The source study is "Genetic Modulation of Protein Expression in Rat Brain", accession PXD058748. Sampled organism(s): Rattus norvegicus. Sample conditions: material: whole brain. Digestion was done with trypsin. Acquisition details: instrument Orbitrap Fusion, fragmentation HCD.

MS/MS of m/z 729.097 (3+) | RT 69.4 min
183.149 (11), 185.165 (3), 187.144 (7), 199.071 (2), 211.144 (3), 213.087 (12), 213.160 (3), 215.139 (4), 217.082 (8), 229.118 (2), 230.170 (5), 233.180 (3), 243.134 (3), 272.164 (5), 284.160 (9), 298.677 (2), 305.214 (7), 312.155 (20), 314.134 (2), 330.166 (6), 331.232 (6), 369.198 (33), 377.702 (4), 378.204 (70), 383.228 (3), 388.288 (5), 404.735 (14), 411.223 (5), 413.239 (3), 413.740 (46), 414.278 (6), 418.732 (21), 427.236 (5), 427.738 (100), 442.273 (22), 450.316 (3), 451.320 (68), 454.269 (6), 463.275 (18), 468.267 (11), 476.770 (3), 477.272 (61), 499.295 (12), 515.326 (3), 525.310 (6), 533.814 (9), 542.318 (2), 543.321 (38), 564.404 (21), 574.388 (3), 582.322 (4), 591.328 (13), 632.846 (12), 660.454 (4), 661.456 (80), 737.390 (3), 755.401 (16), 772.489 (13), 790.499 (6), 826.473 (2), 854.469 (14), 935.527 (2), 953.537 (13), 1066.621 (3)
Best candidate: [TMTpro]-HTPDVVLDTLEPLK[TMTpro]
Match probability: 0.99
Not ruled out: none in contention
Modified residues: a TMTpro tag on the N-terminus and a TMTpro tag on K14
Explained intensity: 84%
Observed mass: 2184.269 Da
Annotated peaks:
183.15,int PL-CO
185.17,int VL-CO
187.14,int TL-CO
199.07,int DT-H2O
211.14,int PL
213.09,int PD
213.16,int VL
215.14,int TL
217.08,int DT
229.12,int LD
243.13,int LE
272.16,b2²⁺
305.21,intact tag
312.16,int PDV
314.13,int TPD
330.17,int LDT
331.23,y3²⁺
369.20,b4-H2O²⁺
378.20,b4²⁺
411.22,int PDVV
414.28,a1
418.73,b5-H2O²⁺
427.74,b5²⁺
442.27,b1
451.32,y1
468.27,b6-H2O²⁺
477.27,b6²⁺
515.33,a2
525.31,b2-H2O
533.81,b7²⁺
543.32,b2
564.40,y2
582.32,b8-H2O²⁺
591.33,b8²⁺
632.85,b9-H2O²⁺
661.46,y3
737.39,b4-H2O
755.40,b4
772.49,y4-H2O
790.50,y4
826.47,a5
854.47,b5
935.53,b6-H2O
953.54,b6
1066.62,b7